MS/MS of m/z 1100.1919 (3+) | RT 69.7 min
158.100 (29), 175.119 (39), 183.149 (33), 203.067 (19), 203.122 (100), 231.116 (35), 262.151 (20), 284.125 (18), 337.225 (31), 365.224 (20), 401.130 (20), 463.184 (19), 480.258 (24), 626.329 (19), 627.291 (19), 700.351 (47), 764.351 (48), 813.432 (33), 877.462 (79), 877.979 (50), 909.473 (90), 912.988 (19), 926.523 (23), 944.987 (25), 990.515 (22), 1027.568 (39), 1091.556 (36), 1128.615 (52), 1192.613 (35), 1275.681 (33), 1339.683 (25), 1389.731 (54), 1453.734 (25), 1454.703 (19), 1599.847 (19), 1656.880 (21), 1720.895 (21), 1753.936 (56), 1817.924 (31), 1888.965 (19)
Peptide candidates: {"MVSDSELDSM[+15.9949]LADAPGPINFTTLLHM[+15.9949]FASR": 0.85}
Modifications: oxidation on M10 and oxidation on M26
Chemical formula: C142H224N36O48S3
Precursor mass error: +5.5 ppm
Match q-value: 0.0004
Order taken from the database: M1-V2, S3-D13, G16-I18, F27-A28
Ions assigned: [(175.119, "y1"), (203.067, "internal SD"), (203.122, "a2"), (231.116, "b2"), (262.151, "y2"), (284.125, "internal DAP"), (463.184, "internal LDSM[+15.9949]"), (480.258, "y4"), (626.329, "internal PGPINF"), (627.291, "y5"), (700.351, "y6-CH4SO"), (764.351, "y6"), (813.432, "y7-CH4SO"), (909.473, "y16^2"), (912.988, "y17-CH4SO^2"), (926.523, "y8-CH4SO"), (944.987, "y17^2"), (990.515, "y8"), (1027.568, "y9-CH4SO"), (1091.556, "y9"), (1128.615, "y10-CH4SO"), (1192.613, "y10"), (1275.681, "y11-CH4SO"), (1339.683, "y11"), (1389.731, "y12-CH4SO"), (1453.734, "y12"), (1656.880, "y15-CH4SO"), (1720.895, "y15"), (1753.936, "y16-CH4SO"), (1817.924, "y16"), (1888.965, "y17")]

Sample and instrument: Sample details: organism: Pseudodiploria strigosa; material: coral nubbin (tissue with skeleton). The peptides come from proteins digested with trypsin. Acquired on Orbitrap Fusion Lumos.